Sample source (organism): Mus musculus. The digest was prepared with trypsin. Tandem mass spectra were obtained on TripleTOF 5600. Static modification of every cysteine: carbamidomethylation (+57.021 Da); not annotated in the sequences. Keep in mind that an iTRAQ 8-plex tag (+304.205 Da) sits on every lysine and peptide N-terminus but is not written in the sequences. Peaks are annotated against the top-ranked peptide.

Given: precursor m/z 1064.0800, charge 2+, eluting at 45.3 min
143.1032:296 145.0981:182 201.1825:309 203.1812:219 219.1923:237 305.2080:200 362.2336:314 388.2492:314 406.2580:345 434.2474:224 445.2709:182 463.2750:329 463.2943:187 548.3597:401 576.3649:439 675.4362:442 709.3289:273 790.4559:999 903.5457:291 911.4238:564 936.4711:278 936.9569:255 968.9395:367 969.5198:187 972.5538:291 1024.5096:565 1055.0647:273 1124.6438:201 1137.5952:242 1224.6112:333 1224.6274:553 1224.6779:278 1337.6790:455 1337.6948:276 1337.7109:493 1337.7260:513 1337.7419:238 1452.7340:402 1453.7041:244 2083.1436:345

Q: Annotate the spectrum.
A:
709.33,y7
911.42,y9 +TT
1024.51,y10 +L
1137.60,y11 +I
1224.63,y12 +S
1337.71,y13 +I
1452.73,y14 +D
406.26,b1 +T
463.28,b2 +G
576.36,b3 +I
675.44,b4 +V
790.46,b5 +D
903.55,b6 +I
445.27,b2-H2O
972.55,b7-H2O
1055.06,precursor-H2O++

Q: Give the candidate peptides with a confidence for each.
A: TGIVDISILTTGMSATSR
Confidence in the match: near certain

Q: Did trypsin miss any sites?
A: Zero missed sites.

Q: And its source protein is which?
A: DNA replication licensing factor MCM4 (Mcm4, P49717), residues 777 to 794.

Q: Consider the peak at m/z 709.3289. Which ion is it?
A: At m/z 709.3289: y7, corresponding to the last 7 residues (GMSATSR), charge 1+.

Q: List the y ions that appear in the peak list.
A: y7, y9, y10, y11, y12, y13 and y14.